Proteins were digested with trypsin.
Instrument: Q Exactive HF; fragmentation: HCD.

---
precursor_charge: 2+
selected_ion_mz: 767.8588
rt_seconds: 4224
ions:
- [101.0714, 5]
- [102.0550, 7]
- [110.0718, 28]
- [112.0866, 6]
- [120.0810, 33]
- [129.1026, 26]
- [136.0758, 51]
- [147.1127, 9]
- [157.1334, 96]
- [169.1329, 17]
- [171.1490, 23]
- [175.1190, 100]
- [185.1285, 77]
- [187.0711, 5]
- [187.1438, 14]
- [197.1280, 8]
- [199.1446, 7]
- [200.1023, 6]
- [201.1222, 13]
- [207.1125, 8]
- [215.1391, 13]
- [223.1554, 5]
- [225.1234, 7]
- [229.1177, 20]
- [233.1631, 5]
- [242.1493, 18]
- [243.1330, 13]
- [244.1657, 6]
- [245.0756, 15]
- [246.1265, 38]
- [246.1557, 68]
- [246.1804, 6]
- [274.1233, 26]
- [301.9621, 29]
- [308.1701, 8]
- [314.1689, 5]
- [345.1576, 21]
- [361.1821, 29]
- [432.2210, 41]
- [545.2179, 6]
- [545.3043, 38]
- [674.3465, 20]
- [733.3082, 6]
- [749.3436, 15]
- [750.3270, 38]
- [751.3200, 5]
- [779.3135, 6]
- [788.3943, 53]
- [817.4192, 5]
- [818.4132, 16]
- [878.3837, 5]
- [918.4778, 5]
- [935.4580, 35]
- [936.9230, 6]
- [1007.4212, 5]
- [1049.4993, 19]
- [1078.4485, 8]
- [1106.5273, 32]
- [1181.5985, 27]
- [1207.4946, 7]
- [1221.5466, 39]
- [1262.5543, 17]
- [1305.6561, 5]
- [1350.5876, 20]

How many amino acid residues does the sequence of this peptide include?
14 residues.

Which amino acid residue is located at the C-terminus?
Arginine, written R.

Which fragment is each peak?
- 102.0550: immonium E
- 112.0866: immonium R-17
- 120.0810: immonium F
- 157.1334: a2
- 175.1190: y1
- 185.1285: b2
- 187.0711: internal AD
- 215.1391: internal LE-28
- 225.1234: internal LE-18
- 243.1330: internal LE
- 245.0756: internal ED
- 246.1557: y2
- 314.1689: b3
- 361.1821: y3
- 432.2210: y4
- 545.3043: y5
- 674.3465: y6
- 788.3943: y7
- 935.4580: y8
- 1049.4993: y9
- 1106.5273: y10
- 1221.5466: y11
- 1350.5876: y12

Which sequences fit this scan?
ALEDGNFNELADAR - 0.99

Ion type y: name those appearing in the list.
y1, y2, y3, y4, y5, y6, y7, y8, y9, y10, y11 and y12.

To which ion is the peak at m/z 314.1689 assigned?
The ion b3 gives the peak at m/z 314.1689; it corresponds to the first 3 residues (ALE), charge 1+.

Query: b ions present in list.
b2 and b3.